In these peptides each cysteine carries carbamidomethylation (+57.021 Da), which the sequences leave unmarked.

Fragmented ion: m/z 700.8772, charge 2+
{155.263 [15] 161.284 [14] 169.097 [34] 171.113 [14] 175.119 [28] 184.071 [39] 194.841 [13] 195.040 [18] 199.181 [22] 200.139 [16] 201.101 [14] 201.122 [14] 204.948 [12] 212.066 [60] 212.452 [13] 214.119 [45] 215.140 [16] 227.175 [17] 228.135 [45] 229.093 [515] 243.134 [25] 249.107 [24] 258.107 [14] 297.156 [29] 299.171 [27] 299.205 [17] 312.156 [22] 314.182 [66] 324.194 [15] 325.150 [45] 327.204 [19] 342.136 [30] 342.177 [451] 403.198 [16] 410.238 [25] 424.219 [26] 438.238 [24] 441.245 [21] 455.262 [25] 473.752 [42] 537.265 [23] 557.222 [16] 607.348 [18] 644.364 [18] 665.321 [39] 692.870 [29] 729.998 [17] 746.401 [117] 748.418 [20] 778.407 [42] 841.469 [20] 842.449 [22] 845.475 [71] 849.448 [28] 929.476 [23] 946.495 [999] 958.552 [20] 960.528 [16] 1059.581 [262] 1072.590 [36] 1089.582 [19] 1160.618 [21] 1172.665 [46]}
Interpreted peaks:
  175.12 y1 +R
  537.27 y5
  665.32 y6 +Q
  778.41 y7 +I
  849.45 y8 +A
  946.50 y9 +P
  473.75 y9^2
  1059.58 y10 +L
  1172.67 y11 +I
  229.09 b2 +NN
  342.18 b3 +I
  455.26 b4 +L
  929.48 y9-17
  212.07 b2-17
  325.15 b3-17
  438.24 b4-17
  201.10 a2
  314.18 a3
  169.10 PA internal
  199.18 IL-28 internal
  200.14 NI-28 internal
  227.18 IL internal
  228.14 NI internal
  410.24 PAIQ internal
Hits:
1. NNILPAIQSSTSR	very high
Modified residues: none
Theoretical neutral mass: 1399.7419 Da
Error: -1.5 ppm
Bond coverage: 8 of 12
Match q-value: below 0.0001
Source protein: M23ase beta-sheet core domain-containing protein (aq_1743, O67629)
Location: 413-425
Species: Aquifex aeolicus

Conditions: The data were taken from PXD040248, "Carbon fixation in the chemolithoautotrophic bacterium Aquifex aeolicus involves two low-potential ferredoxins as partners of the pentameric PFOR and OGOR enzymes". Sample origin: Aquifex aeolicus. The protein sample was treated with trypsin for digestion. MS2 spectra: HCD, acquired on Q Exactive.